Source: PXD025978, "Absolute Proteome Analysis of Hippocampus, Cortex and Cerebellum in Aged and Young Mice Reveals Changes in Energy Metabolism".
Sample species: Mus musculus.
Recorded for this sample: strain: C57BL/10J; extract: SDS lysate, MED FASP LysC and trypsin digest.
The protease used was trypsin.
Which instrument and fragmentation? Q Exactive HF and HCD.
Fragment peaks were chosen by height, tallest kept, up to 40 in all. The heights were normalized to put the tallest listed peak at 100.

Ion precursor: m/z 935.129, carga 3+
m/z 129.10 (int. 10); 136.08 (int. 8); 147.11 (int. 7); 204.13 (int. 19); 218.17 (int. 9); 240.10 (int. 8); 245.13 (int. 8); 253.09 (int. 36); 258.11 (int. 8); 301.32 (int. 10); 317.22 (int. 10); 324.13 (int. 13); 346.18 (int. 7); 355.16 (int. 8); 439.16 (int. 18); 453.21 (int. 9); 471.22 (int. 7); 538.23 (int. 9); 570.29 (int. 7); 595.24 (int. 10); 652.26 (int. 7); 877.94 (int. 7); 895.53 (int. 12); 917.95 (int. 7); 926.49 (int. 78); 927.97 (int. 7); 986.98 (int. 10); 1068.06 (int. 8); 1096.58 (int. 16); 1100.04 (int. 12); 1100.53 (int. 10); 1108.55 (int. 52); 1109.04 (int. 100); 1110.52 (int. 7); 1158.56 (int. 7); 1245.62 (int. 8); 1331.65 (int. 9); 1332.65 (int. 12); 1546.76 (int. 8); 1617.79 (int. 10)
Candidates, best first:
  GVSASSVPFTPSSPLLSCSQEGSRHASK: 0.60
  another sequence or form: 0.40
Observed mass: 2802.365 Da
Fragment matches:
- 147.11: y1 +K
- 1108.55: y21^2
- 1100.04: y21-NH3^2
- 471.22: b6-H2O
- 570.29: b7-H2O
- 129.10: a2
- 1109.04: y21^2+i